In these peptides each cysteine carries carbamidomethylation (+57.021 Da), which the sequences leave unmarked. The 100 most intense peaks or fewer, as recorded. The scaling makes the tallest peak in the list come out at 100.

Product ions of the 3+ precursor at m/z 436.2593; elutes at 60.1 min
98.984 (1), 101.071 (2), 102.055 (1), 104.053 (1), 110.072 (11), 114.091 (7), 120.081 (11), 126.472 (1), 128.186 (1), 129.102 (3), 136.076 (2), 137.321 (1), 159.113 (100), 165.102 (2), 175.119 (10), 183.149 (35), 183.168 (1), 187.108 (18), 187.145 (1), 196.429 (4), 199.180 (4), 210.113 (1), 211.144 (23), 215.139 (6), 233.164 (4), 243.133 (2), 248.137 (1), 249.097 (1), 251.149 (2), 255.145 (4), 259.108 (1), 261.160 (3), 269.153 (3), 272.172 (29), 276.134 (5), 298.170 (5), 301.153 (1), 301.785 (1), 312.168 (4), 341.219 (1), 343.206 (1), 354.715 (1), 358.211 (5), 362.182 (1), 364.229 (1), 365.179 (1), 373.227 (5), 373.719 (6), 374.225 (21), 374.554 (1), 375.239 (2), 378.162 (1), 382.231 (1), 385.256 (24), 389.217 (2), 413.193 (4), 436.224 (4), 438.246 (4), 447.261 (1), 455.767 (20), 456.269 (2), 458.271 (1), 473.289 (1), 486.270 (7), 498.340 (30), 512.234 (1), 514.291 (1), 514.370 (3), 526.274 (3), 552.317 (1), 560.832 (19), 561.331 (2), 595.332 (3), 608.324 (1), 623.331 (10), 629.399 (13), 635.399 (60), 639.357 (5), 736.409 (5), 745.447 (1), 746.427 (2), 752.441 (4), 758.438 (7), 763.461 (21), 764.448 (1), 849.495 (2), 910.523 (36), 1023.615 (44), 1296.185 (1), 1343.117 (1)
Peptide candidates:
1) SVPLFQHLLPR (99%)
Molecular formula: C62H99N17O14
Share of listed intensity explained: 83%
Backbone bonds with an ion: 9 of 10
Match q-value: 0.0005
Protein: Alpha-1,4 glucan phosphorylase (SMACR_09126, A0A8S8ZGG3)
Protein's organism: Sordaria macrospora
Cleavage: one end was not made by the enzyme
Order not fixed by the main ion series: S1-V2
Annotated peaks: a2 at 159.113; y5 at 635.399; y8 at 1023.615; y7 at 910.523; int. PL-CO at 183.149; y4 at 498.340; y2 at 272.172; y3 at 385.256; int. PL at 211.144; y6 at 763.461; y9 3+ at 374.225; y7 2+ at 455.767; y9 2+ at 560.832; b2 at 187.108; imm. H at 110.072; imm. F at 120.081; y1 at 175.119; int. PLFQH at 623.331; int. PLFQ at 486.270; y6-NH3 2+ at 373.719; int. PLFQHL at 736.409; int. PLF at 358.211; int. FQ at 276.134; int. LF-CO at 233.164; y2-NH3 at 255.145; int. FQH at 413.193; int. LF at 261.160; int. LFQH at 526.274; int. HL at 251.149; y9 2+ iso1 at 561.331; int. LFQ at 389.217; y6-NH3 at 746.427; y7 2+ iso1 at 456.269; imm. Q at 101.071; y6 2+ at 382.231; y9-NH3 2+ at 552.317; int. FQ-CO at 248.137

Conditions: Sample origin: Sordaria macrospora. Sample conditions: strain: R19027 (wild type); genotype: wild type; genome: PRJNA391581; material: mycelium; time: 7 days; medium: BMM liquid medium; method: trypsin digestion, pH 8. Cleavage enzyme: trypsin.